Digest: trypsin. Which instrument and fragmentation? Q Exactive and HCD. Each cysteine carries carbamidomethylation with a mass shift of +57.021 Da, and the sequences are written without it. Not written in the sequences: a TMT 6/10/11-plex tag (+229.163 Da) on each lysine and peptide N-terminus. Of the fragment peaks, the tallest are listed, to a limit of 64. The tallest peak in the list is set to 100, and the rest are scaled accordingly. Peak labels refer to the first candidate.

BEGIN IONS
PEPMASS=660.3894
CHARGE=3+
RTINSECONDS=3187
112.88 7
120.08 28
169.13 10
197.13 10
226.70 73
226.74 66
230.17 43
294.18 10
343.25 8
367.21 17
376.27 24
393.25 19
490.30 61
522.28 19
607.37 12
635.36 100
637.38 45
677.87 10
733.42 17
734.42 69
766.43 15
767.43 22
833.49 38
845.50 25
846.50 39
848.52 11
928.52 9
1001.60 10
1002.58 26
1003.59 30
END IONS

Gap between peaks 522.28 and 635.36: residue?
The separation is 113.08, consistent with leucine or isoleucine (L/I) at residue mass 113.08.

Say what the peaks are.
376.27 = y1 +K, 637.38 = y3 +FN, 766.43 = y4 +E, 522.28 = b2 +EY, 635.36 = b3 +L, 845.50 = b5 +PI, 1001.60 = b7 +VG, 607.37 = a3, 120.08 = imm. F, 230.17 = cleaved tag

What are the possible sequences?
* EYLPIVGLVEFNK: 0.99

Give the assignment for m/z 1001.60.
The peak at m/z 1001.60 is assigned to b7, which represents the first 7 residues (EYLPIVG), charge 1+.